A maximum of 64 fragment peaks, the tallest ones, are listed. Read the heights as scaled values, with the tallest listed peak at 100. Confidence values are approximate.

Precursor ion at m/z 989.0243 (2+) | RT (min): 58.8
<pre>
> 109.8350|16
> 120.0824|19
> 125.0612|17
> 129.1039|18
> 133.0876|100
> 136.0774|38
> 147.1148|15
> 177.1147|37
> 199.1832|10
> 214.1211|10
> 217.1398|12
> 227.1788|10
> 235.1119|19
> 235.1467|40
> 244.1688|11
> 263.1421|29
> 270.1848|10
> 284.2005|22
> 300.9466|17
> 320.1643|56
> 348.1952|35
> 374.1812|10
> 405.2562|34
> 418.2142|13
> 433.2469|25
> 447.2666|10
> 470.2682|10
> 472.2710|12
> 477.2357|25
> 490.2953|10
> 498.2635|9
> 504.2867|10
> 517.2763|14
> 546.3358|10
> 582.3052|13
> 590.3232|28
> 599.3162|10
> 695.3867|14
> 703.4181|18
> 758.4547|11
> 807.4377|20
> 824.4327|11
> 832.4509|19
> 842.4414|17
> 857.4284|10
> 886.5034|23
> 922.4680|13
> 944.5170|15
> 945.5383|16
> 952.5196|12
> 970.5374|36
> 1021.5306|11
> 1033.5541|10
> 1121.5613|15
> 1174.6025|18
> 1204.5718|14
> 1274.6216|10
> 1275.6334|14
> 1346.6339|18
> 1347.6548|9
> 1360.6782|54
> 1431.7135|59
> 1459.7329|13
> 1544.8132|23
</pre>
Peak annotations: {"147.1148": "y1", "348.1952": "y3", "477.2357": "y4", "590.3232": "y5", "832.4509": "y7", "945.5383": "y8", "1174.6025": "y10", "1360.6782": "y12", "1431.7135": "y13", "263.1421": "b2", "320.1643": "b3", "433.2469": "b4", "546.3358": "b5", "129.1039": "y1-H2O", "235.1467": "a2", "405.2562": "a4", "270.1848": "internal VGL", "284.2005": "internal GLL", "470.2682": "internal LLEN", "136.0774": "imm. Y"}
Rank 1: YVGLLAGENDIELLENSK
Certainty: secure
Close rivals: -
Modified residues: none | Chemical formula: C87H141N21O31 | Calculated mass: 1976.0102 Da | Error: +12.0 ppm | Matched intensity: 43% | Bonds covered: 12 of 17 | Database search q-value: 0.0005 | Residues whose order the peaks leave open: Y1-V2, G7-E8, N9-D10, E12-L13, N16-S17

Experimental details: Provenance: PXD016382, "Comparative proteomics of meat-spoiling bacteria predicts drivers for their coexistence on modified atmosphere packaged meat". Sample details: material: bacterial cells; medium: meat simulation medium; time: exponential growth phase. Peptides were produced with trypsin as the protease. Fragmentation: HCD; instrument: Q Exactive HF-X.